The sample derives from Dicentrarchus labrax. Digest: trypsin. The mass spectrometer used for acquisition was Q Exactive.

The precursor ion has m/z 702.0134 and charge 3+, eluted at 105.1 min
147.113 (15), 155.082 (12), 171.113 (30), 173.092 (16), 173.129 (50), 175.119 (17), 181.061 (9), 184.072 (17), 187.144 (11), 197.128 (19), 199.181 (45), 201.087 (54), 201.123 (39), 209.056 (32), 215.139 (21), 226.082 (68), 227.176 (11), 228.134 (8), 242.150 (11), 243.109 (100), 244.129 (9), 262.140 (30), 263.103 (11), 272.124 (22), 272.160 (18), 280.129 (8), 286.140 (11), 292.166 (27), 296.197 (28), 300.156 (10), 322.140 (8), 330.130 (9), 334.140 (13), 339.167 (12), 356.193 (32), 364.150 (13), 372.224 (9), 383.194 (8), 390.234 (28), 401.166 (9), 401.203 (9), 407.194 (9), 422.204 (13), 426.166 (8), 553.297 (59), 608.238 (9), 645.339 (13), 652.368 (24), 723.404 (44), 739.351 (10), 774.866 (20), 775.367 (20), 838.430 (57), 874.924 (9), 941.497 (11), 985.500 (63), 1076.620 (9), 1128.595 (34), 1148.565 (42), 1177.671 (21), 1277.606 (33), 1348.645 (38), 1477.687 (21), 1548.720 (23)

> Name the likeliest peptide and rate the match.
NQLTVAEAEYFDAVYKDK, 99%

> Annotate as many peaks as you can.
147.113 y_1 | 171.113 VA internal | 173.092 AE-CO internal | 173.129 TV-CO internal | 187.144 LT-CO internal | 197.128 LT-H2O internal | 201.087 AE internal | 201.123 TV internal | 215.139 LT internal | 226.082 b_2-NH3 | 242.150 QL internal | 243.109 b_2 | 244.129 y_2-H2O | 262.140 y_2 | 263.103 FD internal | 272.124 AEA internal | 272.160 TVA internal | 286.140 DAV internal | 292.166 YK internal | 300.156 VAE internal | 330.130 EAE internal | 334.140 FDA internal | 339.167 b_3-NH3 | 356.193 b_3 | 364.150 AEY internal | 372.224 y_3-H2O | 390.234 y_3 | 401.166 AEAE internal | 401.203 TVAE internal | 407.194 YKD internal | 426.166 YFD internal | 553.297 y_4 | 652.368 y_5 | 723.404 y_6 | 739.351 y_12^2+ | 774.866 y_13^2+ | 775.367 y_13^2+ iso1 | 838.430 y_7 | 874.924 y_15^2+ | 985.500 y_8 | 1148.565 y_9 | 1277.606 y_10 | 1348.645 y_11 | 1477.687 y_12 | 1548.720 y_13

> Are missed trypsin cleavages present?
1, located after K16.